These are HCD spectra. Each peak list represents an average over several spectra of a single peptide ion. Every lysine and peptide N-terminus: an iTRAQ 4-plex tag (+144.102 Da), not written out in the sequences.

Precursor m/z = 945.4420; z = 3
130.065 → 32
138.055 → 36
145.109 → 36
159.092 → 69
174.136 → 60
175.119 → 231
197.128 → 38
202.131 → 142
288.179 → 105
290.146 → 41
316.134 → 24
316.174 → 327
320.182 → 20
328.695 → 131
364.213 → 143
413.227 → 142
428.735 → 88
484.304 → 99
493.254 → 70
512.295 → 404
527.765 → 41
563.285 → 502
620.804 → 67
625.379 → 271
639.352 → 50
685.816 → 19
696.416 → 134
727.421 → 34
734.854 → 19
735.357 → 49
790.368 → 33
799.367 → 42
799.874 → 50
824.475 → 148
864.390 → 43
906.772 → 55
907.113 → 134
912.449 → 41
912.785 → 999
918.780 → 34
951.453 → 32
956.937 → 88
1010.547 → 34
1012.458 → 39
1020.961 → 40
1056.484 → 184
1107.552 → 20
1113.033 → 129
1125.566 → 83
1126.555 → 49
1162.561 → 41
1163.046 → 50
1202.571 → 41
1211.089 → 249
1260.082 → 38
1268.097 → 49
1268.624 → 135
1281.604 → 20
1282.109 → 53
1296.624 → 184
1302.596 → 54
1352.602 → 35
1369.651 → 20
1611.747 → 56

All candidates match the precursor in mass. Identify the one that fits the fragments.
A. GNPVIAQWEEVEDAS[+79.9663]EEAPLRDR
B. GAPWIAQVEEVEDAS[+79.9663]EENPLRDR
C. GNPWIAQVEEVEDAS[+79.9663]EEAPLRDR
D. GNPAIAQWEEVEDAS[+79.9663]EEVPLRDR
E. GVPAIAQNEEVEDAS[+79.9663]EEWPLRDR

A - GNPVIAQWEEVEDAS[+79.9663]EEAPLRDR.

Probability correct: 99%
Fragment matches: whole tag (145.109) | imm W (159.092) | a1 (174.136) | y1 (175.119) | int. PV (197.128) | b1 (202.131) | a2 (288.179) | y2 (290.146) | int. WE (316.134) | b2 (316.174) | y5-NH3++ (320.182) | y5++ (328.695) | y6++ (364.213) | b3 (413.227) | y7++ (428.735) | a4 (484.304) | y8++ (493.254) | b4 (512.295) | y9-H3PO4++ (527.765) | y10-H3PO4++ (563.285) | y11-H3PO4++ (620.804) | b5 (625.379) | y5-NH3 (639.352) | b6 (696.416) | y6 (727.421) | y13-H3PO4++ (734.854) | b7 (824.475) | precursor-H3PO4+++ (912.785) | y16-H3PO4++ (956.937) | b8 (1010.547) | y17-H3PO4++ (1020.961) | y18-H3PO4++ (1056.484) | y19-H3PO4++ (1113.033) | y10-H3PO4 (1125.566) | y10-H3PO4 isotope (1126.555) | y20-H3PO4++ (1162.561) | y20-H3PO4++ isotope (1163.046) | y21-H3PO4++ (1211.089) | y21++ (1260.082) | y22-H3PO4++ (1268.097) | b22-H3PO4++ (1281.604) | b22-H3PO4++ isotope (1282.109)